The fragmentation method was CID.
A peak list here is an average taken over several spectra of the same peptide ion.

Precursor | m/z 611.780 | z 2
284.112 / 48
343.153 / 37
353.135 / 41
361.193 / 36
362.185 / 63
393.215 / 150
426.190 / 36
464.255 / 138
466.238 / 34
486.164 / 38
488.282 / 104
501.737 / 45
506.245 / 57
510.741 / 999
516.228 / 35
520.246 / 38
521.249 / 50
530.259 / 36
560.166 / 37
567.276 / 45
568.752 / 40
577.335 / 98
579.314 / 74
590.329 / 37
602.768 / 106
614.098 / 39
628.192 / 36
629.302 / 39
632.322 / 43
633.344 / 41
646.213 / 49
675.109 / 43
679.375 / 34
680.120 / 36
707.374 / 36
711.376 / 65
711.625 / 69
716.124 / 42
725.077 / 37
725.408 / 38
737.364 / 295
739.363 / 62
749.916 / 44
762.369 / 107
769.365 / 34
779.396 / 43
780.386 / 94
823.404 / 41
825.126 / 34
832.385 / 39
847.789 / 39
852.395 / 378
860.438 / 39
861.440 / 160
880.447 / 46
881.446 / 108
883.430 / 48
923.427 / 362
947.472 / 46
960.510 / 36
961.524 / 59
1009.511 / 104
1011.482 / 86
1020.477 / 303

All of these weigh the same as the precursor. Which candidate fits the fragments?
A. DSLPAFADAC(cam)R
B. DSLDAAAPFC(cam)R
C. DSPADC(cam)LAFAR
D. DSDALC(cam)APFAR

DSPADC(cam)LAFAR, labeled C.

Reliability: 0.99
Annotated peaks: b4-H2O+ 353.135 | y3+ 393.215 | y4+ 464.255 | y9-H2O++ 501.737 | y9++ 510.741 | y5+ 577.335 | prec-H2O++ 602.768 | b6-H2O+ 628.192 | b6+ 646.213 | y6+ 737.364 | y7+ 852.395 | y8+ 923.427 | y9+ 1020.477